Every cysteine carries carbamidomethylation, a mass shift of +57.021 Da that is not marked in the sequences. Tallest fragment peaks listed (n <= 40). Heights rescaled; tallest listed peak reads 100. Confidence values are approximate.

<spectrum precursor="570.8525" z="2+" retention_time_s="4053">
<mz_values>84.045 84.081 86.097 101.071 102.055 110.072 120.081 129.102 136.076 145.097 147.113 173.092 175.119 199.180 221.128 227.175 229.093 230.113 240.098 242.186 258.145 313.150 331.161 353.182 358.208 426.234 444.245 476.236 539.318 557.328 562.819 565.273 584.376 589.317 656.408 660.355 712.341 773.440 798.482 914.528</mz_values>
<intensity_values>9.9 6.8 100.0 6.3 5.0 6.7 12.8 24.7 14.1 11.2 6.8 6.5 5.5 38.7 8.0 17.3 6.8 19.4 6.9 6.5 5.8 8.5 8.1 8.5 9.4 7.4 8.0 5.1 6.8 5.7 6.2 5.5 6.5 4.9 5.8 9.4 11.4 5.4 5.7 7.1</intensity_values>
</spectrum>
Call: ILSGSVILKPN 0.60
Neutral mass: 1139.690 Da
Ion assignments: {"Imm-K-NH3": 84.081, "Imm-L/I": 86.097, "a2": 199.180, "b2": 227.175, "y2": 230.113, "internal LK": 242.186, "internal LSG": 258.145, "internal SGSV": 331.161, "y3": 358.208, "b6-H2O": 539.318, "b6": 557.328, "y5": 584.376, "y9": 914.528}

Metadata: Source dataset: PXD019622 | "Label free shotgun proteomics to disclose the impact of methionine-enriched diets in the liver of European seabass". The sample is from Dicentrarchus labrax. Experimental condition: material: liver; time: 85 days of feeding. Protease: trypsin. Measured on Q Exactive.